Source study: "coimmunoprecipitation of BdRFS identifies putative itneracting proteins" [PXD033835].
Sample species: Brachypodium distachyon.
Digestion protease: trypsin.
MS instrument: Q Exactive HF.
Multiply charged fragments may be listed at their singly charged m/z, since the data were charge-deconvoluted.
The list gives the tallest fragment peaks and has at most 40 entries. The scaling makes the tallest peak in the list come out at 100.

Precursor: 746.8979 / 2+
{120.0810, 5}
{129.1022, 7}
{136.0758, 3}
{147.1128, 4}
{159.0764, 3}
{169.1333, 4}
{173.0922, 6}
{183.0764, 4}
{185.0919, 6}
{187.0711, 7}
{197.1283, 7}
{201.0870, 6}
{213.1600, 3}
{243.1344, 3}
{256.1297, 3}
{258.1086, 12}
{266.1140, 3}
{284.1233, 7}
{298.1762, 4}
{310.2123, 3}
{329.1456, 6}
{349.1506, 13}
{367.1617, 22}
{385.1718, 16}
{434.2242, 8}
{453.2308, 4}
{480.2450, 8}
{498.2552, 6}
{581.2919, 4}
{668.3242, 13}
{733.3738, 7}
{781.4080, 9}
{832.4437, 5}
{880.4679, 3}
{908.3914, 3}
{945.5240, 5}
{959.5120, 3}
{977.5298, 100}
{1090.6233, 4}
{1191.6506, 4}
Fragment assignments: 120.0810 = immonium F, 129.1022 = y1-H2O, 147.1128 = y1, 159.0764 = TG internal, 169.1333 = PV-CO internal, 173.0922 = a2, 183.0764 = b2-H2O, 187.0711 = GE internal, 197.1283 = PV internal, 201.0870 = b2, 213.1600 = VI internal, 284.1233 = b3-H2O, 310.2123 = LPV internal, 385.1718 = b4-H2O, 434.2242 = y4, 498.2552 = b5-H2O, 581.2919 = y5, 668.3242 = y6, 781.4080 = y7, 959.5120 = y9-H2O, 977.5298 = y9, 1090.6233 = y10, 1191.6506 = y11
Best hit: EATTLPVISFTGEK
Confidence in the match: 99%
Other contenders: nothing close
Chemical formula: C67H109N15O23; Calculated mass: 1491.7821 Da; Intensity explained: 68%; Taxon: Brachypodium distachyon